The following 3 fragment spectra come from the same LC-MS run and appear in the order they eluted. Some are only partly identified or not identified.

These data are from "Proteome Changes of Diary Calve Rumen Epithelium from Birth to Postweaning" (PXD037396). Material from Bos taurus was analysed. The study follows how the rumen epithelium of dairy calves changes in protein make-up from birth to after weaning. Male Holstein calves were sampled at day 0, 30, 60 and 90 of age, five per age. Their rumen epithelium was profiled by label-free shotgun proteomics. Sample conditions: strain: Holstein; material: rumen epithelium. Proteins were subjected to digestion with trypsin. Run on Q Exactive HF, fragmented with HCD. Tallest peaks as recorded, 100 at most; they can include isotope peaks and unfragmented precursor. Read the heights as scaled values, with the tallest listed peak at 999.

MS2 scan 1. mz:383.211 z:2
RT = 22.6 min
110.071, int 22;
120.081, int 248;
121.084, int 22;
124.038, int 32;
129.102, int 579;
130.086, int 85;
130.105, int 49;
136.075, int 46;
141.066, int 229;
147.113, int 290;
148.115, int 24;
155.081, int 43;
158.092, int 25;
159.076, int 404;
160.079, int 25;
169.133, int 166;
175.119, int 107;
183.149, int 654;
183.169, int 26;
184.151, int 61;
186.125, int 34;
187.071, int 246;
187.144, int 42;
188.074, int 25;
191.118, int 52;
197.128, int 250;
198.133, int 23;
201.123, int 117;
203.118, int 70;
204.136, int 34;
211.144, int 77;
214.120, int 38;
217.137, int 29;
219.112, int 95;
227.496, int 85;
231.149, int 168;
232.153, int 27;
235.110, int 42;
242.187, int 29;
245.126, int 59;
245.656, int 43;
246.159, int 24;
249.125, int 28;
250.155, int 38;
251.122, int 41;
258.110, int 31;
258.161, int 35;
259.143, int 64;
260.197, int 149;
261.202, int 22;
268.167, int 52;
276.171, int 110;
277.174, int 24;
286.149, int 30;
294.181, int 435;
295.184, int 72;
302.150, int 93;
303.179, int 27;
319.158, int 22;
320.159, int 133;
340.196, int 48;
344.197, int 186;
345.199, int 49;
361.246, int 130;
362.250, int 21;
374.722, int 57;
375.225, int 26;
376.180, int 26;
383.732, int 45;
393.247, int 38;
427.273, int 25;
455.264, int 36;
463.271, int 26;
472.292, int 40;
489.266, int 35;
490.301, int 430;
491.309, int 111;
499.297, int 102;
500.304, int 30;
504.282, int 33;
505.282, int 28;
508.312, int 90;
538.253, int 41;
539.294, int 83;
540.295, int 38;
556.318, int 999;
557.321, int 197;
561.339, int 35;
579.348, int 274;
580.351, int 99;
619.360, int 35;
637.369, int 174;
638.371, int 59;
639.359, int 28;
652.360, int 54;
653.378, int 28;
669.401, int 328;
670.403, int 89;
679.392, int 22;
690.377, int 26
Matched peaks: 147.113 is y1 | 260.197 is y2 | 361.246 is y3 | 508.312 is y4 | 579.348 is y5 | 187.071 is b2 | 258.110 is b3 | 129.102 is y1-18 | 130.086 is y1-17 | 242.187 is y2-18 | 490.301 is y4-18 | 245.656 is y4-18(2+) | 561.339 is y5-18 | 690.377 is y6-18 | 159.076 is a2 | 302.150 is int AFT-18 | 320.159 is int AFT | 120.081 is imm F | 121.084 is imm F isotope | 130.105 is y1-18 isotope | 148.115 is y1 isotope | 160.079 is a2 isotope | 188.074 is b2 isotope | 246.159 is y4-18(2+) isotope | 261.202 is y2 isotope | 362.250 is y3 isotope | 491.309 is y4-18 isotope | 580.351 is y5 isotope
Rank 1: GEAFTLK (prob. 75%); alternatively other (prob. 25%)

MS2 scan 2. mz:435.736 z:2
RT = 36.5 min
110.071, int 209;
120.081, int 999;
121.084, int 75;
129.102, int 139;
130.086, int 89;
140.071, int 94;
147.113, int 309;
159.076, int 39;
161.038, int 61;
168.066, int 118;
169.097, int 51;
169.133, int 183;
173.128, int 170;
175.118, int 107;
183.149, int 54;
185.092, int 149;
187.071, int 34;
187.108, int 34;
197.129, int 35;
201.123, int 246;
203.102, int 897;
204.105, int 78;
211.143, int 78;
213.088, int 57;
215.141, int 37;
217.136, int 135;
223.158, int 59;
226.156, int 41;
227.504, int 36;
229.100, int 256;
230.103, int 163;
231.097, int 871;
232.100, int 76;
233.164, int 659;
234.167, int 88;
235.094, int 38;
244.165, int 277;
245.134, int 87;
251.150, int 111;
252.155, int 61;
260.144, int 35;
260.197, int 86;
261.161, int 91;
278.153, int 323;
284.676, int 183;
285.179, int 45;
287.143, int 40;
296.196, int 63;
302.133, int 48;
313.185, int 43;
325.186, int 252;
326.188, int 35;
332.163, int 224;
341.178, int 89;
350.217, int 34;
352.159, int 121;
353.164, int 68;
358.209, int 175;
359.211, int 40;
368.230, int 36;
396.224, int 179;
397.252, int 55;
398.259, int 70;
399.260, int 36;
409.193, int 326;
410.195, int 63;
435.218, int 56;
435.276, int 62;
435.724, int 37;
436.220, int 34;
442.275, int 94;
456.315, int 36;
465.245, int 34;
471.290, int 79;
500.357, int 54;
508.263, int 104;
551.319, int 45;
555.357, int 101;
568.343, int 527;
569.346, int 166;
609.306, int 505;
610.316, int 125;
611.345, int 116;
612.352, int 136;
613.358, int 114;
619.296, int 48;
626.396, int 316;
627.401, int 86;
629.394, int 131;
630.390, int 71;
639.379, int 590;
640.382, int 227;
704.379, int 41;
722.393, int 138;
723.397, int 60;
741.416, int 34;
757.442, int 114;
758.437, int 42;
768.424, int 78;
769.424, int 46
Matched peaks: none made
Rank 1: no reliable match

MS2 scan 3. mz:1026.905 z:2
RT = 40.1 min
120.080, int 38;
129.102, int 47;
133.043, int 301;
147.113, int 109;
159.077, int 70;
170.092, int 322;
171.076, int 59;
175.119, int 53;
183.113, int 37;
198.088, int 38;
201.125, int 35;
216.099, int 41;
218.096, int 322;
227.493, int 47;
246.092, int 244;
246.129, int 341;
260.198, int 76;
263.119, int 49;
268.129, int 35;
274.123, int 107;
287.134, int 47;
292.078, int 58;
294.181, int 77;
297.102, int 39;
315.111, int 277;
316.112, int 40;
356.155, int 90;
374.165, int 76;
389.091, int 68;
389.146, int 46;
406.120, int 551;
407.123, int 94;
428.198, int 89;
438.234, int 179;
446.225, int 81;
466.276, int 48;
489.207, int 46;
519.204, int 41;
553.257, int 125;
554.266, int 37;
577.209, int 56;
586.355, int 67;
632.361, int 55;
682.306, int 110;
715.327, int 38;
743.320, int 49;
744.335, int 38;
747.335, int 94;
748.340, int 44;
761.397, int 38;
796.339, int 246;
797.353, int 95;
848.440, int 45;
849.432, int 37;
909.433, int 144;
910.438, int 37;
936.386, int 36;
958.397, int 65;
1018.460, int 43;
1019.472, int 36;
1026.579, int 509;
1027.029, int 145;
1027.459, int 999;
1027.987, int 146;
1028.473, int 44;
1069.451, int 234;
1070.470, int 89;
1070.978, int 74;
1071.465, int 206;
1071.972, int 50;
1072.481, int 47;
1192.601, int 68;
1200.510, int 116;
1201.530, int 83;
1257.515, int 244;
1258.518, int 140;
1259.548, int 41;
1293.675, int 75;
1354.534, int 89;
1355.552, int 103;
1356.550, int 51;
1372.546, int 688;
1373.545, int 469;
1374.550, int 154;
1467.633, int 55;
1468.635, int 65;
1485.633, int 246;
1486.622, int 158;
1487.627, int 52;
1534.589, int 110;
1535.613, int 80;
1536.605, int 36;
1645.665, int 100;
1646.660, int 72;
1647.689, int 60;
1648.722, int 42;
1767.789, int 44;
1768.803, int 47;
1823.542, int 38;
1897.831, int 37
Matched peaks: none made
Rank 1: none found